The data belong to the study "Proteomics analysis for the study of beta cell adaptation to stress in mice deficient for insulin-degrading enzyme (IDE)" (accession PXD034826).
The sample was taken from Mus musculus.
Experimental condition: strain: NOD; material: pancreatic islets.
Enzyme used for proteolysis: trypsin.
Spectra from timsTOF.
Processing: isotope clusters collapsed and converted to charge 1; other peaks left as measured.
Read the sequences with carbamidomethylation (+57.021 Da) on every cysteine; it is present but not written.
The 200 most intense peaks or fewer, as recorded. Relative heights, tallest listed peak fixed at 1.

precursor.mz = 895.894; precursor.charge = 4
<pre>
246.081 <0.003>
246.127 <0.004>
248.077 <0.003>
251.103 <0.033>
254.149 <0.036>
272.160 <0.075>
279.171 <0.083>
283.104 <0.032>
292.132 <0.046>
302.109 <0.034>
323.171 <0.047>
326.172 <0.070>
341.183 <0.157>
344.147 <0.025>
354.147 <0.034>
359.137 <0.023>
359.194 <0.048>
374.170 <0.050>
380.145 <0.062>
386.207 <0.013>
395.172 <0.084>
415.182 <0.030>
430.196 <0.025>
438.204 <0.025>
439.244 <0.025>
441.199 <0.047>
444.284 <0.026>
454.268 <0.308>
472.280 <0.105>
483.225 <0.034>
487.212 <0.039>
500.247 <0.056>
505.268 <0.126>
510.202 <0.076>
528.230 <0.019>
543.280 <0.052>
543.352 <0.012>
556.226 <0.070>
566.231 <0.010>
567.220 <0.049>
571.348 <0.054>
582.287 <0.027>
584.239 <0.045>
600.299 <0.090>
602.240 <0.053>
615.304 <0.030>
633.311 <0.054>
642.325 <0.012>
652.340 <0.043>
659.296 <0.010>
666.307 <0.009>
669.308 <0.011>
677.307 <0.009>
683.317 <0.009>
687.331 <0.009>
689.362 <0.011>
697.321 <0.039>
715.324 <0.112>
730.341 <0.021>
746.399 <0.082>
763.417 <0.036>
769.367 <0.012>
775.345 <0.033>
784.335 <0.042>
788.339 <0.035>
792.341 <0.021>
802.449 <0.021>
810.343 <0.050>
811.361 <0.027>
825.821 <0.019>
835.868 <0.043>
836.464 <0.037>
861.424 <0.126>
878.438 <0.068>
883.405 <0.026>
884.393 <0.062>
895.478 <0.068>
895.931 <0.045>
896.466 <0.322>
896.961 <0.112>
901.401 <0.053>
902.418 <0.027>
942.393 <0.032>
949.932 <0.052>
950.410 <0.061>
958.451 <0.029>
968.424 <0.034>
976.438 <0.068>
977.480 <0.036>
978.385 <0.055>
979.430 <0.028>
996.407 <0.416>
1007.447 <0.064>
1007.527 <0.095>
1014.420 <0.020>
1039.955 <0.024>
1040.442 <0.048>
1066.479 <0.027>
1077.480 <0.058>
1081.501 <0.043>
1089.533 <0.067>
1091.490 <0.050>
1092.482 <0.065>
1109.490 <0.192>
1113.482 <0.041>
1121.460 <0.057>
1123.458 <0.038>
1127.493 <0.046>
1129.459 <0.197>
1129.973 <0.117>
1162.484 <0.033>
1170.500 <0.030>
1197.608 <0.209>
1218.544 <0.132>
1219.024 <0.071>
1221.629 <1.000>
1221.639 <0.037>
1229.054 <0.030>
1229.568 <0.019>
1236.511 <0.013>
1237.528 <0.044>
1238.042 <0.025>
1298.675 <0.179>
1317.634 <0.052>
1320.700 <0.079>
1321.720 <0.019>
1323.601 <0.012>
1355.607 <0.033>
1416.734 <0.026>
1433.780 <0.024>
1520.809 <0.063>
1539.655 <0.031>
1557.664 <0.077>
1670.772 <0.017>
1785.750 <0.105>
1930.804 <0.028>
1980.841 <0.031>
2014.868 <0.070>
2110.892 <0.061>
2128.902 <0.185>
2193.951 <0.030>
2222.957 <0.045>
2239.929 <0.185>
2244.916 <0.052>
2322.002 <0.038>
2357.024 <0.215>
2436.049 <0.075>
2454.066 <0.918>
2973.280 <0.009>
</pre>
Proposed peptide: no reliable match
Measured neutral mass: 3579.547 Da